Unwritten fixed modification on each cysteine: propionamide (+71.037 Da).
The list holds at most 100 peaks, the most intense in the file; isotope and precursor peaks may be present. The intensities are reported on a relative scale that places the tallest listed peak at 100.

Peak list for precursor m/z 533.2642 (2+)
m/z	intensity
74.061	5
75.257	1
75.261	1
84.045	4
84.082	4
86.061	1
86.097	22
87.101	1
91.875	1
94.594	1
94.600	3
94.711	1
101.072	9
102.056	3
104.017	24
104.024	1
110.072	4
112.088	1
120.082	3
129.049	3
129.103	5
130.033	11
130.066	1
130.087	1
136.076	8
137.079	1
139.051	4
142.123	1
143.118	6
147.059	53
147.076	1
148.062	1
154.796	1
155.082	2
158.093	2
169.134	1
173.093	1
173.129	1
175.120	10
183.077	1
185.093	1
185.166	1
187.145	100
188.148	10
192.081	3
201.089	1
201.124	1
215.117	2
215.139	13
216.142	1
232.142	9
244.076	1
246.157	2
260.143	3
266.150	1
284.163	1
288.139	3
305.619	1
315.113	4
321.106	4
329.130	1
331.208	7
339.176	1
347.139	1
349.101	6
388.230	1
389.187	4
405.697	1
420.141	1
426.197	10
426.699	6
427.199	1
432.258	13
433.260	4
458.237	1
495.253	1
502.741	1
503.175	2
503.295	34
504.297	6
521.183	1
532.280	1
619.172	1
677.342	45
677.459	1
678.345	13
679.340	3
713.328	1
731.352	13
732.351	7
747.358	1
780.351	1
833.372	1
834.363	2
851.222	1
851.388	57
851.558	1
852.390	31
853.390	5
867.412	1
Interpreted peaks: 187.145 a2 | 851.388 y7 | 677.342 y6 | 503.295 y5 | 852.390 y7 13C | 86.097 imm(L/I) | 215.139 b2 | 432.258 y4 | 678.345 y6 13C | 175.120 y1 | 426.197 y7++ | 188.148 a2 13C | 232.142 y2 | 331.208 y3 | 426.699 y7++ 13C | 504.297 y5 13C | 349.101 int(CC) | 74.061 a1 | 853.390 y7 13C2 | 389.187 b3 | 433.260 y4 13C | 321.106 int(CC-CO) | 260.143 int(LC-CO) | 288.139 int(LC) | 155.082 int(AT-H2O) | 158.093 y1-NH3 | 215.117 y2-NH3 | 834.363 y7-NH3 | 173.129 int(TV-CO) | 112.088 imm(R-NH3) | 833.372 y7-H2O | 339.176 y6++ | 329.130 int(CAT-H2O) | 347.139 int(CAT) | 201.124 int(TV) | 420.141 int(CCA) | 216.142 b2 13C | 427.199 y7++ 13C2 | 521.183 int(CCAT) | 87.101 imm(L/I) 13C | 173.093 int(AT)
Peptide: TLCCATVGR
ID confidence: confident, 99%
Elemental formula: C42H76N14O14S2
Theoretical neutral mass: 1064.5107 Da
Backbone bonds with an ion: 7 of 8
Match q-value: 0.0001
Protein match: Fibrillin-1 (FBN1, P35555)
Location: 207-215
Measured neutral mass: 1064.514 Da
Order taken from the database: T1-L2

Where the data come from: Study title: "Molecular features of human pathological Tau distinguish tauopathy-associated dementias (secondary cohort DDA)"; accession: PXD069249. Sampled organism(s): Homo sapiens. Pathological Tau was isolated from post-mortem brain tissue of people with different tauopathies to find disease-specific molecular features. This subset compares progressive supranuclear palsy, corticobasal degeneration and Pick's disease in one brain region (Brodmann area 39). Enzyme used for proteolysis: trypsin. How were the spectra acquired? On Q Exactive HF, using HCD.